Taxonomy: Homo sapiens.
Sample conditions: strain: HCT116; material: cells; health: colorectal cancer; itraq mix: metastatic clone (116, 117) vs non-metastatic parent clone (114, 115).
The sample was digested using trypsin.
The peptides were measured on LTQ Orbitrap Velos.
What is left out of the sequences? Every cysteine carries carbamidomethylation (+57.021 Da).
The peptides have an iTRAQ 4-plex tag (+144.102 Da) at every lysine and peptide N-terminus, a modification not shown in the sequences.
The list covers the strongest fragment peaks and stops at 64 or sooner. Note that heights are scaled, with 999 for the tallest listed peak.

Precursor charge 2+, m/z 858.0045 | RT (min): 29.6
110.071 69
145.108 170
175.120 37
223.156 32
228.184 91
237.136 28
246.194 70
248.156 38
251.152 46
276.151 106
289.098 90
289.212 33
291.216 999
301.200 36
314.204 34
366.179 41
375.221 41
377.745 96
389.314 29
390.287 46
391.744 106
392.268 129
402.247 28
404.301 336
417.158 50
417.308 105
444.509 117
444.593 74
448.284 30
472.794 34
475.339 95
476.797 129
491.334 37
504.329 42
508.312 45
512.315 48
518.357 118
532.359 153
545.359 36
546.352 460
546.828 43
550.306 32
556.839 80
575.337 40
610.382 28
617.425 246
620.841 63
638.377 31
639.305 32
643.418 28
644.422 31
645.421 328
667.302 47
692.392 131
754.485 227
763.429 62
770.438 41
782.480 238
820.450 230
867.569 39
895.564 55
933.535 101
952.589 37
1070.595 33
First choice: KEVHLGACGALK
How sure: 99%
Competing matches: none in contention
Share of listed intensity explained: 70%; Protein: Catenin delta-1 (CTNND1, O60716); Organism: Homo sapiens; Neutral mass: 1713.994 Da; Order not shown by the fragments: none
Explained peaks: {"110.071": "immonium H", "223.156": "internal-HL-CO", "237.136": "internal-VH", "251.152": "internal-HL", "289.098": "internal-GAC", "291.216": "y1", "366.179": "internal-EVH", "389.314": "a1", "404.301": "y2", "417.308": "b1", "475.339": "y3", "476.797": "b6^2", "512.315": "b7^2", "518.357": "a2", "532.359": "y4", "546.352": "b2", "617.425": "a3", "620.841": "b9^2", "645.421": "b3", "692.392": "y5", "754.485": "a4", "763.429": "y6", "782.480": "b4", "820.450": "y7", "867.569": "a5", "895.564": "b5", "933.535": "y8", "952.589": "b6", "1070.595": "y9"}